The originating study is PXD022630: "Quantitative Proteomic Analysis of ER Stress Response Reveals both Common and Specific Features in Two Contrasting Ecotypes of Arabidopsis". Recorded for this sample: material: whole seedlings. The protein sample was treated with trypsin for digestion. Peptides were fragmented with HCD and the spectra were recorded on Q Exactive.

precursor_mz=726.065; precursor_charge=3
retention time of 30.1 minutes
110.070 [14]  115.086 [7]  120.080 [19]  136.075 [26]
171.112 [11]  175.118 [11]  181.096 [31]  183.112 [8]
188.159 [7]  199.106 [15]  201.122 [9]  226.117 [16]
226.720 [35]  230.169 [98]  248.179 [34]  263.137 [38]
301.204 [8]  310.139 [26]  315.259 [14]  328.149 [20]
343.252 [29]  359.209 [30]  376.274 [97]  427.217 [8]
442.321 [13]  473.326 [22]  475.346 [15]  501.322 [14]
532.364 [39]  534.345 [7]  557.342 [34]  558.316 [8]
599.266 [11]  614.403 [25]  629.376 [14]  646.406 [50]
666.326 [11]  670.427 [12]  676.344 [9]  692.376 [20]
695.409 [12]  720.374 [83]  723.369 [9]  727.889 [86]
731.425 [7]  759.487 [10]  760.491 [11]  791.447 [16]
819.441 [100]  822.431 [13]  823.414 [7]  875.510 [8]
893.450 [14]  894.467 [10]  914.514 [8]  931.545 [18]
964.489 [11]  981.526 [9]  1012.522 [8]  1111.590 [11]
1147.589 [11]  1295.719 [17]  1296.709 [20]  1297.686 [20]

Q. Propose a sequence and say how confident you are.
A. [+229.1629]-EPTYVPTEVGDINGVK[+229.1629]
Confidence: near certain

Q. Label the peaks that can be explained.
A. 819.441 [b5] | 230.169 [tag ion] | 376.274 [y1] | 720.374 [b4] | 646.406 [y4] | 532.364 [y3] | 359.209 [b1] | 136.075 [immonium Y] | 310.139 [int. PTE-H2O] | 692.376 [a4] | 328.149 [int. PTE] | 931.545 [y7] | 791.447 [a5] | 475.346 [y2] | 629.376 [y4-NH3] | 599.266 [int. PTEVGD] | 759.487 [y5] | 914.514 [y7-NH3] | 427.217 [int. VPTE]